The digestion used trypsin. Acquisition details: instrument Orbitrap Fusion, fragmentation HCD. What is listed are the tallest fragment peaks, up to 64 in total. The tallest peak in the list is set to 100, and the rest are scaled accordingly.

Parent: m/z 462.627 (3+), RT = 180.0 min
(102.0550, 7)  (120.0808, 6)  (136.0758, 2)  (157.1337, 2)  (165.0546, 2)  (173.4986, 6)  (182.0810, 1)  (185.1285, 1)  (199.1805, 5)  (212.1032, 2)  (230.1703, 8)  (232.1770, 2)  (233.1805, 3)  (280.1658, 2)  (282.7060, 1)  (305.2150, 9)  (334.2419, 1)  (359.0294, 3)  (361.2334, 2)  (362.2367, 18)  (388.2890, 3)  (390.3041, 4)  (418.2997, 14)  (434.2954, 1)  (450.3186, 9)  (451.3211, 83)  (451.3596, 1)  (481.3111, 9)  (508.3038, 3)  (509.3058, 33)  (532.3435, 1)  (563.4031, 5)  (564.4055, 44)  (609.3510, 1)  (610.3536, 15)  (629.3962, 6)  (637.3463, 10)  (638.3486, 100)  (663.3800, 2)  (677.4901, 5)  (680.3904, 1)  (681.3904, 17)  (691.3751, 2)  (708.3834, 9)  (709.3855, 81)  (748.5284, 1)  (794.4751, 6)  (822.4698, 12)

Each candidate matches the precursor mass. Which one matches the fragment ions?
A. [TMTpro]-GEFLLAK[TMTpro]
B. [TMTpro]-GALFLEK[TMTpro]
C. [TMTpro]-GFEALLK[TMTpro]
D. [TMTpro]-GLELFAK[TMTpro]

C fits best. Matched b and y ions: 4 for A, 2 for B, 10 for C and 2 for D.

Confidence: 0.99
Fragment annotation:
| m/z | ion |
|---|---|
| 102.06 | imm E |
| 120.08 | imm F |
| 157.13 | int. AL-28 |
| 185.13 | int. AL |
| 282.71 | y2^2+ |
| 305.22 | tag ion |
| 334.24 | a1 |
| 362.24 | b1 |
| 434.30 | y1-17 |
| 451.32 | y1 |
| 481.31 | a2 |
| 509.31 | b2 |
| 564.41 | y2 |
| 610.35 | a3 |
| 638.35 | b3 |
| 677.49 | y3 |
| 681.39 | a4 |
| 691.38 | b4-18 |
| 709.39 | b4 |
| 748.53 | y4 |
| 794.48 | a5 |
| 822.47 | b5 |